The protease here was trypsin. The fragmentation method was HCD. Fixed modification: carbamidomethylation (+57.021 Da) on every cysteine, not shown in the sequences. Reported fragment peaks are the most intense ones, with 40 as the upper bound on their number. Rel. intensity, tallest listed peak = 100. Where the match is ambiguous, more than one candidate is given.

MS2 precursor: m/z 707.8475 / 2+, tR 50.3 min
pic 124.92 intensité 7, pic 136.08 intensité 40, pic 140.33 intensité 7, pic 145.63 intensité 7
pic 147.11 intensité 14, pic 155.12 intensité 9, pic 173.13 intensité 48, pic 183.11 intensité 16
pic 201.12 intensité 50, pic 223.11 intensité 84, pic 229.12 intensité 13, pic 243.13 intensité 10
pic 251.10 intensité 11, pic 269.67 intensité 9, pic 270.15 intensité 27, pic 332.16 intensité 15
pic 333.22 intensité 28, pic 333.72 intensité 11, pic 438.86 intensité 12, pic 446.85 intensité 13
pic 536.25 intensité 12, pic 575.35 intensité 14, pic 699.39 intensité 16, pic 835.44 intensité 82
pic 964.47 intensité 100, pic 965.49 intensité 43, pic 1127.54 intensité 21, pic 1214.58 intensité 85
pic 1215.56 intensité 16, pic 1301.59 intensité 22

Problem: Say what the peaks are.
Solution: 147.11: y(1); 333.22: y(3); 575.35: y(5); 964.47: y(8); 1127.54: y(9); 1214.58: y(10); 1301.59: y(11); 201.12: b(2); 183.11: b(2)-H2O; 270.15: b(3)-H2O; 173.13: a(2); 223.11: SY-CO internal; 243.13: LQ[Deamidated] internal; 251.10: SY internal; 136.08: Imm-Y

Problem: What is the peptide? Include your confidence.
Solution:
* LSSYEEMLQ[Deamidated]SVK | very strong

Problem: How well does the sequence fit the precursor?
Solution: Calculated m/z 707.8422 implies an error of +7.6 ppm.

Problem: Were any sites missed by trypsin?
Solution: Zero missed sites.